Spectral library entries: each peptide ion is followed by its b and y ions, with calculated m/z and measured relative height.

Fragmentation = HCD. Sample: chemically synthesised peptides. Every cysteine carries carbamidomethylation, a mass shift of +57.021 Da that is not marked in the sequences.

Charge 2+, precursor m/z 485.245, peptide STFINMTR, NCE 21
{175.119, 40} = y1
{189.087, 500} = b2
{276.167, 90} = y2
{317.671, 10} = y5²⁺
{336.155, 230} = b3
{391.205, 649} = y6²⁺
{407.207, 110} = y3
{441.729, 90} = y7²⁺
{449.239, 80} = b4
{521.250, 869} = y4
{563.282, 10} = b5
{634.334, 649} = y5
{694.323, 10} = b6
{781.403, 999} = y6
{882.450, 10} = y7

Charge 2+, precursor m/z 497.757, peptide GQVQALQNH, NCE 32
{156.077, 170} = y1
{186.087, 999} = b2
{256.135, 10} = y4²⁺
{270.120, 280} = y2
{285.156, 140} = b3
{355.683, 20} = y6²⁺
{398.178, 140} = y3
{405.217, 20} = y7²⁺
{511.262, 230} = y4
{582.299, 410} = y5
{710.358, 130} = y6
{809.426, 250} = y7

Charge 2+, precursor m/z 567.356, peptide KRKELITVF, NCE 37
{166.086, 999} = y1
{265.155, 350} = y2
{285.203, 60} = b2
{328.216, 200} = b5²⁺
{384.758, 370} = b6²⁺
{435.282, 919} = b7²⁺
{484.816, 420} = b8²⁺
{542.341, 220} = b4
{655.425, 679} = b5
{768.509, 919} = b6
{869.557, 320} = b7
{968.625, 110} = b8

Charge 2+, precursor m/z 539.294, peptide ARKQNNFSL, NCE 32
{132.102, 357} = y1
{219.134, 904} = y2
{228.146, 309} = b2
{299.675, 143} = b5²⁺
{356.240, 166} = b3
{356.696, 333} = b6²⁺
{366.202, 143} = y3
{430.230, 785} = b7²⁺
{473.746, 690} = b8²⁺
{484.299, 309} = b4
{598.342, 500} = b5
{712.385, 999} = b6
{850.442, 71} = y7
{859.453, 547} = b7
{946.485, 166} = b8

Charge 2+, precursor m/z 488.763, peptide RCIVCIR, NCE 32
{175.119, 999} = y1
{265.149, 110} = b4²⁺
{288.203, 110} = y2
{317.139, 60} = b2
{345.165, 110} = b5²⁺
{401.707, 20} = b6²⁺
{410.712, 30} = y6²⁺
{430.223, 190} = b3
{448.234, 120} = y3
{529.292, 809} = b4
{547.302, 300} = y4
{660.386, 500} = y5
{689.322, 639} = b5
{802.406, 260} = b6
{820.417, 839} = y6